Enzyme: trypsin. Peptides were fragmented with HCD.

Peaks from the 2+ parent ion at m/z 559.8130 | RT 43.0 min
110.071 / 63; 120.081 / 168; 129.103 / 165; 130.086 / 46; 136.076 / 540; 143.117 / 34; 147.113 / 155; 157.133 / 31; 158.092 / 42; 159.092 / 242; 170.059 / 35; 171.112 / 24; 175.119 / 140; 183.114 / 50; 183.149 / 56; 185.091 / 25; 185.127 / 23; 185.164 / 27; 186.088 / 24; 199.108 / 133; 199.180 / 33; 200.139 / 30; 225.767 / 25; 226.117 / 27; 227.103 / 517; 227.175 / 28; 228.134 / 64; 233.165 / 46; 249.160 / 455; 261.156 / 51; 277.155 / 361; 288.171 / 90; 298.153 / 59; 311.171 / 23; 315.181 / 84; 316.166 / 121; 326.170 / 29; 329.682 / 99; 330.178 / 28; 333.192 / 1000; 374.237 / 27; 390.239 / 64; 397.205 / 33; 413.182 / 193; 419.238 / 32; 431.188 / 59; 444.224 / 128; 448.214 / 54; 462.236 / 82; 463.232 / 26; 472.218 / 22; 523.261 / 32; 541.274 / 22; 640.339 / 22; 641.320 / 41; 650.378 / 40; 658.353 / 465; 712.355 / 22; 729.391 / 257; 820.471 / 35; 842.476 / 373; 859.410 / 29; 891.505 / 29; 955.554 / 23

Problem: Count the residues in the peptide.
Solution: Peptide length = 10 residues.

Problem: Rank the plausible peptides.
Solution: YLLAPIDASR [confident]

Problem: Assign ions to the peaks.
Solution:
imm. Y: 136.076
int. LA-CO: 157.133
y1-NH3: 158.092
y1: 175.119
int. LA: 185.127
int. LL-CO: 199.180
int. LL: 227.175
a2: 249.160
b2: 277.155
y3-H2O: 315.181
int. PID: 326.170
y6^2: 329.682
y3: 333.192
b3: 390.239
y4-NH3: 431.188
y4: 448.214
y6-H2O: 640.339
y6-NH3: 641.320
y6: 658.353
y7: 729.391
y8: 842.476
y9: 955.554

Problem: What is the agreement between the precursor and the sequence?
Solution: m/z (calc) = 559.8139; error = -1.5 ppm.

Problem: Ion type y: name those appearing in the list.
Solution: y1, y3, y4, y6, y7, y8 and y9.

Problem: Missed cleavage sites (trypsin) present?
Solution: No, none.